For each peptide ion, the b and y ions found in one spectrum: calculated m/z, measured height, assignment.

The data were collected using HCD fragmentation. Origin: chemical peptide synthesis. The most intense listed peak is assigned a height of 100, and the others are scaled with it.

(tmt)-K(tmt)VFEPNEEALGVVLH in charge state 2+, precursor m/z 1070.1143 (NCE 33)
156.077,39 "y1"
269.161,22 "y2"
368.229,14 "y3"
467.298,2 "y4"
524.319,7 "y5"
587.428,8 "b1"
637.403,3 "y6"
651.877,8 "b7^2+"
686.497,6 "b2"
708.440,2 "y7"
716.398,27 "b8^2+"
751.916,54 "b9^2+"
808.458,36 "b10^2+"
833.565,7 "b3"
836.969,100 "b11^2+"
837.483,51 "y8"
886.503,42 "b12^2+"
936.038,23 "b13^2+"
962.608,20 "b4"
992.580,8 "b14^2+"
1173.703,2 "b6"
1177.621,3 "y11"
1302.746,3 "b7"
1431.788,4 "b8"
1502.826,5 "b9"
1672.931,3 "b11"
1772.000,4 "b12"
1871.068,3 "b13"

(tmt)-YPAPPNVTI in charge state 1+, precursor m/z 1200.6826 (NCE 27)
393.234,20 "b1"
490.286,4 "b2"
543.314,2 "y5"
561.323,46 "b3"
640.366,100 "y6"
658.376,4 "b4"
711.404,1 "y7"
808.456,39 "y8"
869.472,7 "b6"
968.540,16 "b7"
1069.588,8 "b8"

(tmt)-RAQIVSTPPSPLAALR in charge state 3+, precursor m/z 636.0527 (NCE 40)
175.119,28 "y1"
193.639,2 "b1^2+"
288.203,4 "y2"
293.187,18 "b3^2+"
320.711,17 "y6^2+"
349.729,16 "b4^2+"
359.240,4 "y3"
364.227,2 "y7^2+"
386.271,8 "b1"
399.263,22 "b5^2+"
412.753,5 "y8^2+"
430.277,14 "y4"
442.779,25 "b6^2+"
457.308,8 "b2"
461.279,23 "y9^2+"
493.303,16 "b7^2+"
541.830,2 "b8^2+"
543.361,11 "y5"
585.367,10 "b3"
633.872,8 "b10^2+"
640.414,44 "y6"
698.451,13 "b4"
727.446,29 "y7"
774.459,2 "b13^2+"
797.519,7 "b5"
824.499,100 "y8"
884.552,9 "b6"
921.552,56 "y9"
985.599,10 "b7"
1022.599,4 "y10"
1109.631,11 "y11"
1208.700,3 "y12"
1266.737,2 "b10"

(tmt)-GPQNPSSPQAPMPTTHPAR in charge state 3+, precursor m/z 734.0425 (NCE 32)
175.119,10 "y1"
287.192,4 "b1"
343.209,10 "y3"
390.212,23 "y7^2+"
455.732,2 "y8^2+"
480.268,4 "y4"
504.258,8 "y9^2+"
512.303,15 "b3"
539.777,6 "y10^2+"
581.315,4 "y5"
626.346,50 "b4"
652.332,12 "y12^2+"
682.363,2 "y6"
779.416,48 "y7"
810.431,17 "b6"
897.463,65 "b7"
910.456,8 "y8"
1007.509,100 "y9"
1078.546,21 "y10"
1122.574,8 "b9"
1193.611,12 "b10"
1206.605,4 "y11"
1303.658,17 "y12"
1390.690,2 "y13"
1421.704,4 "b12"

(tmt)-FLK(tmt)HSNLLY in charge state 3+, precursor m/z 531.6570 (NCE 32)
182.081,8 "y1"
295.165,5 "y2"
377.239,1 "b1"
492.823,27 "b4^2+"
536.339,13 "b5^2+"
593.361,100 "b6^2+"
649.903,51 "b7^2+"
706.445,8 "b8^2+"

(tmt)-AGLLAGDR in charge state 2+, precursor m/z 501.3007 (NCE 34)
175.119,100 "y1"
290.146,1 "y2"
301.207,12 "b1"
347.167,3 "y3"
358.229,7 "b2"
418.204,4 "y4"
471.313,26 "b3"
531.289,6 "y5"
584.397,32 "b4"
644.373,3 "y6"
655.434,18 "b5"
701.394,11 "y7"
712.456,8 "b6"
827.482,50 "b7"

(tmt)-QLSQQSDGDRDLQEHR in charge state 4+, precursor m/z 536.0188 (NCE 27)
175.119,4 "y1"
312.178,7 "y2"
341.685,2 "y5^2+"
358.229,18 "b1"
375.851,1 "y9^3+"
441.220,3 "y3"
443.204,5 "y11^3+"
471.313,37 "b2"
477.249,3 "y7^2+"
485.891,3 "y12^3+"
528.577,2 "y13^3+"
534.763,1 "y8^2+"
557.587,1 "y14^3+"
558.345,28 "b3"
563.273,25 "y9^2+"
569.279,2 "y4"
620.787,34 "y10^2+"
664.303,100 "y11^2+"
682.363,2 "y5"
686.403,20 "b4"
728.332,50 "y12^2+"
730.352,3 "b11^2+"
786.894,1 "b12^2+"
792.362,10 "y13^2+"
814.462,3 "b5"
835.878,1 "y14^2+"

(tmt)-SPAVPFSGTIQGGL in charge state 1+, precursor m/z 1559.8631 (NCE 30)
317.202,26 "b1"
374.203,6 "y4"
485.292,42 "b3"
584.361,100 "b4"
828.482,12 "b6"
915.514,11 "b7"
972.535,6 "b8"
976.510,49 "y10"
1073.583,13 "b9"
1186.667,16 "b10"
1243.668,9 "y13"
1314.725,12 "b11"

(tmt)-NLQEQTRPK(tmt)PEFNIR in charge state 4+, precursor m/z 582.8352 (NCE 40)
175.119,89 "y1"
288.203,8 "y2"
344.213,76 "b1"
388.208,5 "y6^2+"
402.246,7 "y3"
457.297,61 "b2"
462.612,3 "y9^3+"
496.295,3 "y10^3+"
518.644,8 "b9^3+"
538.981,18 "y11^3+"
549.314,38 "y4"
550.307,28 "b7^2+"
566.837,8 "y7^2+"
581.995,3 "y12^3+"
585.356,62 "b3"
594.009,39 "b11^3+"
598.833,3 "b8^2+"
615.364,100 "y8^2+"
624.681,4 "y13^3+"
643.032,18 "b12^3+"
662.376,15 "y14^3+"
678.357,7 "y5"
681.046,59 "b13^3+"
714.398,47 "b4"
718.741,28 "b14^3+"
743.938,4 "y10^2+"
775.410,53 "y6"
807.968,9 "y11^2+"
842.457,18 "b5"
872.489,19 "y12^2+"
890.510,4 "b11^2+"
936.518,18 "y13^2+"
943.505,24 "b6"
964.044,4 "b12^2+"
993.060,16 "y14^2+"
1021.065,7 "b13^2+"
1229.720,8 "y8"

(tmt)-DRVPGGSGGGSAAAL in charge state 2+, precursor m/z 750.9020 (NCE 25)
132.102,1 "y1"
203.139,5 "y2"
274.176,2 "y3"
345.197,8 "b1"
501.298,3 "b2"
506.772,1 "b9^2+"
578.799,7 "b11^2+"
600.367,8 "b3"
614.318,29 "b12^2+"
649.836,86 "b13^2+"
685.355,100 "b14^2+"
754.441,1 "b5"
898.494,1 "b7"
901.437,6 "y12"
1156.591,4 "b11"
1227.628,2 "b12"
1298.665,2 "b13"